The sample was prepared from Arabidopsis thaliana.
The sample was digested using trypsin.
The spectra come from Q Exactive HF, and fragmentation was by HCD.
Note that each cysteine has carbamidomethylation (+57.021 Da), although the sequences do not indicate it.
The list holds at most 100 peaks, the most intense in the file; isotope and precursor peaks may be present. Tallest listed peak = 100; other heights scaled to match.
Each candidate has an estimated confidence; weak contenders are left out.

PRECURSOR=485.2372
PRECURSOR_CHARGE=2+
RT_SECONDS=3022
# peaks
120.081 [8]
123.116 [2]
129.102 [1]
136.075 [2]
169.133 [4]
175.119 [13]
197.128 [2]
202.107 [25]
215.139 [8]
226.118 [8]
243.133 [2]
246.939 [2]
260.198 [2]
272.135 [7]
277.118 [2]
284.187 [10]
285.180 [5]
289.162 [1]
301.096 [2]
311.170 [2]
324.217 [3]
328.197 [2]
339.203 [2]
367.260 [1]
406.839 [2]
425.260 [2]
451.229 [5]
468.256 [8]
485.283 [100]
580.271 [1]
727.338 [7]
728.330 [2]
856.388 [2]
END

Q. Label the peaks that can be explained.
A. y1 (175.119); y3 (451.229); y4 (580.271); y5 (727.338); y6 (856.388); b2 (243.133); a2 (215.139); imm F (120.081)

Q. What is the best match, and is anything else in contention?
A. LEFEFER
Reliability: firm